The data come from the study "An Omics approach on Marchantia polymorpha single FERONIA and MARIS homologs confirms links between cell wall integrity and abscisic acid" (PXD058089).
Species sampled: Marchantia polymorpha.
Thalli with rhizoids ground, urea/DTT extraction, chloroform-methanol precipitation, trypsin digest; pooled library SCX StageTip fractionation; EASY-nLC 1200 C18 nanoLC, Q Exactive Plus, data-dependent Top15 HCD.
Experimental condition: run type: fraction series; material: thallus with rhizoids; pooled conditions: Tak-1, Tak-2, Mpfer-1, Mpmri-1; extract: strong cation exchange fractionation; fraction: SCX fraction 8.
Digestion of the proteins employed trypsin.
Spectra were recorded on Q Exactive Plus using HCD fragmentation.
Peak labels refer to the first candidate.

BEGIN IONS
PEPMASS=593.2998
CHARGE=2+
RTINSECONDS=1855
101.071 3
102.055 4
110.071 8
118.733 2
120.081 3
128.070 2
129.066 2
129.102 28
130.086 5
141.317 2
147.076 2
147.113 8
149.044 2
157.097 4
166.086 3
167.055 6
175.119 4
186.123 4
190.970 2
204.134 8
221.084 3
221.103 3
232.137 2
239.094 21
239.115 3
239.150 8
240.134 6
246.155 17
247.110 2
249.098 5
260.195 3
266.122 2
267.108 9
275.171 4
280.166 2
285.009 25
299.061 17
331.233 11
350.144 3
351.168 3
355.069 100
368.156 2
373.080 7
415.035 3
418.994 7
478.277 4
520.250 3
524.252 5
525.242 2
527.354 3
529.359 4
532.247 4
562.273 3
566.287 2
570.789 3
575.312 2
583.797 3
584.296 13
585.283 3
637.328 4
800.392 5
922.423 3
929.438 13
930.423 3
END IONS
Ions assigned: {"y1": 175.119, "y2": 246.155, "y4": 524.252, "y5": 637.328, "y6": 800.392, "y7": 929.438, "b2-18": 239.150, "b2-17": 240.134, "b4-17": 532.247, "b7-18": 922.423, "a1": 101.071, "precursor-18^2": 584.296, "imm. E": 102.055}
Best candidate: QKEYLYDAR (0.99)
Molecular formula: C53H80N14O17
Theoretical neutral mass: 1184.5826 Da
Precursor mass error: +2.1 ppm
Share of listed intensity explained: 20%
Observed mass: 1184.585 Da
Order not fixed by the main ion series: Q1-K2, Y6-D7